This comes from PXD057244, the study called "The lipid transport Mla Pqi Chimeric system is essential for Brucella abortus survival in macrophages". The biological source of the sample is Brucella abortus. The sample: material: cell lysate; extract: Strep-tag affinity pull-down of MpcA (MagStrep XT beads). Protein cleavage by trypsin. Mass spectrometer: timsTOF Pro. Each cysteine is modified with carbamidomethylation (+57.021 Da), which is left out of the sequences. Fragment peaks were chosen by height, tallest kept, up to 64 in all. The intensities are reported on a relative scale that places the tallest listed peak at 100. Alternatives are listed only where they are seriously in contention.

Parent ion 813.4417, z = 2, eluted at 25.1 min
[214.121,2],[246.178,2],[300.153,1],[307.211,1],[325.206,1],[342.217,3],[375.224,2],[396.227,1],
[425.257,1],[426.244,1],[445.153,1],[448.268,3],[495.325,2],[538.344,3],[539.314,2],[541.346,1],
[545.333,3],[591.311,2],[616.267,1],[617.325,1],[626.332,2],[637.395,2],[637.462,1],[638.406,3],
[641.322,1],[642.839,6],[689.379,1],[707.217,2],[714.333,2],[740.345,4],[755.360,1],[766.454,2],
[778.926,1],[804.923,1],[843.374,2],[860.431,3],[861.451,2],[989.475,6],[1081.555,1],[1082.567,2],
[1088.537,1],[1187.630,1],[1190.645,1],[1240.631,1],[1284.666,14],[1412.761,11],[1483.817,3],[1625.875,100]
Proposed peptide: AAAKPVVEAEDVAEVK, 99%
Modified residues: none | Precursor error: +1.0 ppm | Share of listed intensity explained: 81% | Bond coverage: 10 of 15 | Stretches of unproven order: A9-D11, V12-A13, V15-K16
Ion assignments:
[214.121,2] b3,[246.178,2] y2,[300.153,1] ?,[307.211,1] ?,[325.206,1] ?,[342.217,3] b4,[375.224,2] y3,[396.227,1] ?,
[425.257,1] ?,[426.244,1] ?,[445.153,1] EAED internal,[448.268,3] ?,[495.325,2] ?,[538.344,3] b6,[539.314,2] ?,[541.346,1] ?,
[545.333,3] y5,[591.311,2] ?,[616.267,1] ?,[617.325,1] b13-H2O++,[626.332,2] b13++,[637.395,2] b7,[637.462,1] ?,[638.406,3] ?,
[641.322,1] ?,[642.839,6] y12++,[689.379,1] ?,[707.217,2] ?,[714.333,2] ?,[740.345,4] ?,[755.360,1] ?,[766.454,2] b8,
[778.926,1] ?,[804.923,1] prec-NH3++,[843.374,2] ?,[860.431,3] y8,[861.451,2] ?,[989.475,6] y9,[1081.555,1] b11,[1082.567,2] b11 iso1,
[1088.537,1] y10,[1187.630,1] y11,[1190.645,1] ?,[1240.631,1] ?,[1284.666,14] y12,[1412.761,11] y13,[1483.817,3] y14,[1625.875,100] prec